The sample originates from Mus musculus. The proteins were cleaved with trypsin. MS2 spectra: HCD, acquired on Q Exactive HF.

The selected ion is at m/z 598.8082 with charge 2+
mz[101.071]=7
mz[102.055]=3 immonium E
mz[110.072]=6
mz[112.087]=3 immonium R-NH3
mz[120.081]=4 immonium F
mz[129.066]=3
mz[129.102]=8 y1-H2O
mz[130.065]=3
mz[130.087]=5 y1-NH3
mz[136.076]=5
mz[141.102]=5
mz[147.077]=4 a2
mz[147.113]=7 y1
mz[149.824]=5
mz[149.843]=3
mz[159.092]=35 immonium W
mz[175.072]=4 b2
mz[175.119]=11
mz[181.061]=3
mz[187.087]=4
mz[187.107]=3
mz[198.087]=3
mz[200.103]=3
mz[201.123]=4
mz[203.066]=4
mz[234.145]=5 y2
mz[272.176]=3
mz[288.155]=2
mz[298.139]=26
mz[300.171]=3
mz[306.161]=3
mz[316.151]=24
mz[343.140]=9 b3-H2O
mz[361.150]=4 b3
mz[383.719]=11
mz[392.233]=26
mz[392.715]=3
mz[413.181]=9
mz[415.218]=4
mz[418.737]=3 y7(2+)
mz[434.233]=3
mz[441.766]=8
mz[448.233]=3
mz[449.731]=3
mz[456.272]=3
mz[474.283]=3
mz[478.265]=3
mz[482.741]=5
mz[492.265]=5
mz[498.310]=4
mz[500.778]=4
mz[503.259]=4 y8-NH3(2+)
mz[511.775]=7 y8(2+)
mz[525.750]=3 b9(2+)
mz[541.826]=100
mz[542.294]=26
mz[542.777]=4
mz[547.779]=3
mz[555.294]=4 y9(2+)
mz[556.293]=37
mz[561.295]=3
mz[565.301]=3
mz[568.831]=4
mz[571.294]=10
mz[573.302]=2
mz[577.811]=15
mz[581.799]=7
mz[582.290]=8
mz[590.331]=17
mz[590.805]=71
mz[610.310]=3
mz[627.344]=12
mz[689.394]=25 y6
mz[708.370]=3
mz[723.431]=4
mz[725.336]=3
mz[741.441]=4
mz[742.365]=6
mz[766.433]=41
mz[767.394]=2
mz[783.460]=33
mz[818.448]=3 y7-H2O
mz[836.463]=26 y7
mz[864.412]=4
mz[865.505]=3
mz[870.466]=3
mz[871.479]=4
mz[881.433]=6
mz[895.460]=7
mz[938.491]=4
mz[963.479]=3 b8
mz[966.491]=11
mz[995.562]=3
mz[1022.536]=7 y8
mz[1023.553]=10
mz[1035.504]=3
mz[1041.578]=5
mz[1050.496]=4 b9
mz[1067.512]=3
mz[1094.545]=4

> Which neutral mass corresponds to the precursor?
First m/z − 1.00728, then × 2: 1195.602 Da.

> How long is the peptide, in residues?
Number of residues: 10.

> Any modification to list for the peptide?
No, there is none to report.

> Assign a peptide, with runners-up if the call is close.
SSWFGLRESK (confidence 99%)

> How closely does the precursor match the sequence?
The theoretical value, m/z 598.8066, yields a relative error of +2.7 ppm.

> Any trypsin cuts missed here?
Number missed: 1, directly after R7.